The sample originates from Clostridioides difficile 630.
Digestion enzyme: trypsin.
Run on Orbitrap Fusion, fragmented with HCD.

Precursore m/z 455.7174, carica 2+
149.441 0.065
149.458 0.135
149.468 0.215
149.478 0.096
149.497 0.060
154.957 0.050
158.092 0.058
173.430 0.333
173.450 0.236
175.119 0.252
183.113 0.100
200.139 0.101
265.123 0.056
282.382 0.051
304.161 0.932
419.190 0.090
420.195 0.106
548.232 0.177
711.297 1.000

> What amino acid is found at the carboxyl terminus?
Arginine, symbol R.

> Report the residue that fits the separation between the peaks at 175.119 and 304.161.
Here the gap is 129.042, a match for glutamate (E) with its residue mass of 129.043.

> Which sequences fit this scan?
AKYEDER, 0.99

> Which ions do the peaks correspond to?
711.297 = y5, 304.161 = y2, 175.119 = y1, 548.232 = y4, 420.195 = y6++, 200.139 = b2, 183.113 = b2-NH3, 419.190 = y3, 158.092 = y1-NH3